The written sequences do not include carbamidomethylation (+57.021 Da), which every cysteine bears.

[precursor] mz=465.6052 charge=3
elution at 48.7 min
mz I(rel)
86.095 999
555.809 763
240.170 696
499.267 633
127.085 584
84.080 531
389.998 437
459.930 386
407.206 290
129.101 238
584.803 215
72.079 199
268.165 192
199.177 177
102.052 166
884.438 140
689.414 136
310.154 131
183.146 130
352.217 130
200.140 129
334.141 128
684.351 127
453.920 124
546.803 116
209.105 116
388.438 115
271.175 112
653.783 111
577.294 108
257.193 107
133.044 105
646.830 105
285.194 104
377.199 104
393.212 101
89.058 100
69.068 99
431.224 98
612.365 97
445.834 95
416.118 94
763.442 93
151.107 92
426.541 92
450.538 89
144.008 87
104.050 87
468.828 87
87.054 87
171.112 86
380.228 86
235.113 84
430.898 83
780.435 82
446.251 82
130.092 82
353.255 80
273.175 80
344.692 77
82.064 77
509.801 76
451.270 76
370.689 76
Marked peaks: y3 +TEK at 377.20, y7 2+ at 407.21, y8 +A at 884.44, y9 2+ +L at 499.27, y10 2+ +I at 555.81, b2 +K[Carbamyl]L at 285.19, b9 2+ at 509.80, y1-H2O at 129.10, y10-H2O 2+ at 546.80, b2-NH3 at 268.17, a2 at 257.19, prec-NH3 3+ at 459.93, immonium K-NH3 at 84.08, immonium L/I at 86.10
First choice: K[Carbamyl]LILAHDIATEK
How sure: fairly confident
Mods: carbamylation on K1
Elemental formula: C62H107N17O19
Calculated monoisotopic mass: 1393.7929 Da
Intensity explained: 41%
Neutral mass: 1393.794 Da

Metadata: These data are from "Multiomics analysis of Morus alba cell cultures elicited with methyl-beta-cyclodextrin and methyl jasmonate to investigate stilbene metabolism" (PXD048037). Organism of origin: Morus alba. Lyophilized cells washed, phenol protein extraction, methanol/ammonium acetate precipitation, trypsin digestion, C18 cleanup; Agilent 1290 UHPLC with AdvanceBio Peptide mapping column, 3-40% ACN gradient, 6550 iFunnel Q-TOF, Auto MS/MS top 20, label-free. Sample details: material: suspension culture cells; extract: total protein, phenol extraction, tryptic digest. The digest was prepared with trypsin. Run on 6550 iFunnel Q-TOF LC/MS, fragmented with CID.